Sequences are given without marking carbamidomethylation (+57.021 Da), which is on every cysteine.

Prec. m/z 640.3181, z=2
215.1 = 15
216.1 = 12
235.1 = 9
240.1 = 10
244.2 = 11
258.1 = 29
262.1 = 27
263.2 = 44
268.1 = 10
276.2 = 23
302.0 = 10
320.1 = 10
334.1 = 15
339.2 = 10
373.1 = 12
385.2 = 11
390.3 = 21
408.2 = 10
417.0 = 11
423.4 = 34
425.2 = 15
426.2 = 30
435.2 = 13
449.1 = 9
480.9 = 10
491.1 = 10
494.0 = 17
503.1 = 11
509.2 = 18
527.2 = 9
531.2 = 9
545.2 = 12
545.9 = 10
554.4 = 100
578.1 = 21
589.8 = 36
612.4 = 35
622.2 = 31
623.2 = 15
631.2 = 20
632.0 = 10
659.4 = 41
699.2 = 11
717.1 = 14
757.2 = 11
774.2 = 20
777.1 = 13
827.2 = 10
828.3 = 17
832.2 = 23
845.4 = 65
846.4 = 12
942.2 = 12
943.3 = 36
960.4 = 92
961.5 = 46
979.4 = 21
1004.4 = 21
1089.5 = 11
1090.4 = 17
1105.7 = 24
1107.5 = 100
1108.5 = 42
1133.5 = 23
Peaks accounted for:
276.2,y2 +EK
390.3,y3 +N
659.4,y5 +RL
774.2,y6 +D
845.4,y7 +A
423.4,y7^2
960.4,y8 +D
480.9,y8^2
1107.5,y9 +F
554.4,y9^2
589.8,y10^2 +A
320.1,b3 +TAF
435.2,b4 +D
1004.4,b9
1133.5,b10 +E
258.1,y2-H2O
373.1,y3-NH3
828.3,y7-NH3
1089.5,y9-H2O
302.0,b3-H2O
631.2,prec-H2O^2
846.4,y7 isotope
961.5,y8 isotope
1108.5,y9 isotope
Possible sequences: {"TAFDADRLNEK": "about even, 50%", "TAFDADRINEK": "about even, 50%"}
Measured neutral mass: 1278.622 Da

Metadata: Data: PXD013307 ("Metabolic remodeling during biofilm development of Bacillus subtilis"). Sample from Bacillus subtilis subsp. subtilis NCIB 3610 = ATCC 6051 = DSM 10. Experimental condition: strain: NCIB 3610; material: pellicle biofilm cells; time: 28 h. The enzyme used for digestion was trypsin. Fragmentation type: HCD. Expect fragment mass errors of up to 0.5 m/z.